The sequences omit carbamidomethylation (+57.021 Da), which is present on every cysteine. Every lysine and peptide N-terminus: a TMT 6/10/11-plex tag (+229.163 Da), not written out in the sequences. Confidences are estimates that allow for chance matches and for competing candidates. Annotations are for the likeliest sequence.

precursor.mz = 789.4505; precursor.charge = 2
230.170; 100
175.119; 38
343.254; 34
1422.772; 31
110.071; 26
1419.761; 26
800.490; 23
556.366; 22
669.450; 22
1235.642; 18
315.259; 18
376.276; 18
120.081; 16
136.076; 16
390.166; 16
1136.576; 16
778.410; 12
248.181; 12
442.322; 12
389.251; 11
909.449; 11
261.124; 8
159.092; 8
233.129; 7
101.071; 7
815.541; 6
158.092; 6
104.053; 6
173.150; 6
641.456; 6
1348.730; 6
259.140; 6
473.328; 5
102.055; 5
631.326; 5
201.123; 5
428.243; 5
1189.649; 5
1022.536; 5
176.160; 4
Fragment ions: 175.119 y1 +R; 389.251 y3 +LT; 778.410 y6 +PYE; 909.449 y7 +M; 1022.536 y8 +I; 1136.576 y9 +N; 1235.642 y10 +V; 343.254 b1 +L; 442.322 b2 +V; 556.366 b3 +N; 669.450 b4 +I; 800.490 b5 +M; 1189.649 b8 +PYE; 158.092 y1-NH3; 259.140 y2-NH3; 315.259 a1; 641.456 a4; 233.129 int. PY-CO; 261.124 int. PY; 390.166 int. PYE; 102.055 imm E; 104.053 imm M; 136.076 imm Y; 230.170 cleaved tag
Assignment: LVNIMPYELTR
Estimated probability: 0.99
Modifications: only the fixed ones
Chemical formula: C69[13C]4H121N16[15N]O19S
Monoisotopic mass: 1576.8850 Da
Error: +0.9 ppm
Intensity explained: 70%
Protein's organism: Homo sapiens
Neutral mass: 1576.886 Da
Order taken from the database: P6-E8, L9-T10

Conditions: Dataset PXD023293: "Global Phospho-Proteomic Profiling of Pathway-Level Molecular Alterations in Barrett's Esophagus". The analysed material came from Homo sapiens. Sample conditions: material: esophageal biopsy; multiplexed: Barrett's esophagus, paired adjacent normal and non-Barrett's control biopsies. Protease used: trypsin. Measured on Q Exactive HF-X. Peaks come from MaxQuant's processed lists, in which most multiply charged fragments are given as 1+.